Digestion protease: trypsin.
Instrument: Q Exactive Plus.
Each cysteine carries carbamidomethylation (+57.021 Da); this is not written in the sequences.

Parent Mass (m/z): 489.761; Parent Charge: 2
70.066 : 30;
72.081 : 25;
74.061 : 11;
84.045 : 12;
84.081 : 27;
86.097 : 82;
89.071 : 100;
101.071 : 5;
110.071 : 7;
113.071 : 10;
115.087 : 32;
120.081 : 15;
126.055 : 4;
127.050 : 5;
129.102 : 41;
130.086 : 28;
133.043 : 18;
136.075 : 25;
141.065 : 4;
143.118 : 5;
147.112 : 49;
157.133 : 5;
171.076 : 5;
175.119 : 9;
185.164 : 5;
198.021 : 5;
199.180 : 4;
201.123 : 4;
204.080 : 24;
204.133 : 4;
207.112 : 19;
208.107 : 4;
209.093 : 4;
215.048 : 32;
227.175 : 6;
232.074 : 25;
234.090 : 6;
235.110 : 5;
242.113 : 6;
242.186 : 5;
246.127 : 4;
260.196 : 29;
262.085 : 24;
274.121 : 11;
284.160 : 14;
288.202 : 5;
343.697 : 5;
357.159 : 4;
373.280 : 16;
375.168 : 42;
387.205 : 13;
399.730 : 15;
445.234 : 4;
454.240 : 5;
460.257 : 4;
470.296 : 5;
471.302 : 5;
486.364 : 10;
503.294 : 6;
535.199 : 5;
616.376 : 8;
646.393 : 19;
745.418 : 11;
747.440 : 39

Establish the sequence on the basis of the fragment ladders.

The 2+ precursor at m/z 489.761 corresponds to a neutral mass of 977.507 Da.

y series | from C-terminus | start H2O + H+ (19.018):
y1 147.112: +128.094 = K
y2 260.196: +113.084 = L/I
y3 373.280: +113.084 = L/I
y4 486.364: +113.084 = L/I
y5 646.393: +160.029 = C(+57.02)
y6 747.440: +101.047 = T
Last y ion to whole peptide (MH+): 231.07 = perhaps A + C(+57.02) (order unknown)

What the steps support is [231.07]TCLLLK; they leave the rest open. Any L could be I.

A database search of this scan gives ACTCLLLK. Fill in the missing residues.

AC(cam) accounts for the 231.07 gap (calc. 231.068).
The whole peptide comes to 977.504 Da, against 977.507 measured.

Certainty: secure, 99%
Assignments:
147.112: y(1)+
260.196: y(2)+
373.280: y(3)+
486.364: y(4)+
646.393: y(5)+
747.440: y(6)+
454.240: y(7)++
232.074: b(2)+
129.102: y(1)-H2O+
130.086: y(1)-NH3+
242.186: y(2)-H2O+
445.234: y(7)-H2O++
204.080: a(2)+
357.159: internal TCL-H2O
375.168: internal TCL
387.205: internal CLL
535.199: internal CTCL
74.061: Imm-T
84.081: Imm-K-NH3
86.097: Imm-L/I
133.043: Imm-C(cam)